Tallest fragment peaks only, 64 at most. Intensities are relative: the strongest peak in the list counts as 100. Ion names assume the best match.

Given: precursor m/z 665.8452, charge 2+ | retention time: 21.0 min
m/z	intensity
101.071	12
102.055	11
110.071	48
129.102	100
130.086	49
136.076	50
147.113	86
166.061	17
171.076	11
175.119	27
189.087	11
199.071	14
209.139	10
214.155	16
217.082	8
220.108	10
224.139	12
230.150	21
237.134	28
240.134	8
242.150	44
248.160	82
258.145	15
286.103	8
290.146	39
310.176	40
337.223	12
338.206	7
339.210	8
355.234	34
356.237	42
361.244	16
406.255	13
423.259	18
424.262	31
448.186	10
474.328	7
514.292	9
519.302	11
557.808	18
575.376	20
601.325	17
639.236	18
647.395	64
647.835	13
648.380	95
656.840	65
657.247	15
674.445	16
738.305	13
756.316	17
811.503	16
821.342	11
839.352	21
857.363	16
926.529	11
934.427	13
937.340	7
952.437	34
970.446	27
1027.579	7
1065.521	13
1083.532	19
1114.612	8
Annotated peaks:
- 102.055: a1
- 110.071: imm H
- 129.102: y1-H2O
- 130.086: y1-NH3
- 147.113: y1
- 189.087: a2
- 199.071: b2-H2O
- 209.139: int(HV-CO)
- 217.082: b2
- 230.150: y2-H2O
- 237.134: int(HV)
- 248.160: y2
- 286.103: b3-H2O
- 361.244: y3
- 406.255: y7++
- 474.328: y4
- 514.292: y9++
- 557.808: y10++
- 575.376: y5
- 601.325: y11++
- 639.236: b6-H2O
- 656.840: parent-H2O++
- 657.247: b6
- 674.445: y6
- 738.305: b7-H2O
- 756.316: b7
- 811.503: y7
- 839.352: b8-H2O
- 857.363: b8
- 926.529: y8
- 952.437: b9-H2O
- 970.446: b9
- 1027.579: y9
- 1065.521: b10-H2O
- 1083.532: b10
- 1114.612: y10
First choice: ESSTDHVTLITK
How sure: very high, 99%
Mods: none | Precursor error: -1.3 ppm | Explained intensity: 57% | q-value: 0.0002 | Measured neutral mass: 1329.676 Da | Stretches of unproven order: none

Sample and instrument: The proteins were cleaved with trypsin. Run on Q Exactive HF-X.